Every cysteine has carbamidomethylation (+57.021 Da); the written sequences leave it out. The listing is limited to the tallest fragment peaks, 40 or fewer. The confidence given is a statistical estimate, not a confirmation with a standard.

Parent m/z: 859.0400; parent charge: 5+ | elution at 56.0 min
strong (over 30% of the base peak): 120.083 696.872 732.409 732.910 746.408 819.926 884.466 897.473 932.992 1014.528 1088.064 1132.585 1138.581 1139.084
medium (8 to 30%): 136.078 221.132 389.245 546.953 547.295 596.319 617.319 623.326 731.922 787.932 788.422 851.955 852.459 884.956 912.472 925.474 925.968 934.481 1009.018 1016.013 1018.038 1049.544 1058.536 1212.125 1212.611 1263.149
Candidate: QLHREFLRAGSNVMQTFTFYASEDKLENRGNYVLEK
Reliability: uncertain, 60%
Competing matches: other [uncertain, 40%]
Annotation: 120.083 [Imm-F] | 136.078 [Imm-Y] | 389.245 [y3] | 547.295 [b14+++] | 596.319 [b10-NH3++] | 696.872 [b12-NH3++] | 731.922 [y12++] | 746.408 [b13-NH3++] | 884.466 [b15++] | 897.473 [y15++] | 925.968 [b16-H2O++] | 932.992 [y16++] | 1014.528 [y17++] | 1088.064 [y18++] | 1132.585 [b19++] | 1138.581 [y19++] | 1139.084 [y19++ iso1] | 1212.125 [y20++]

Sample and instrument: The sample was taken from Homo sapiens. The peptides result from digestion with trypsin. The peptide ions were fragmented by HCD.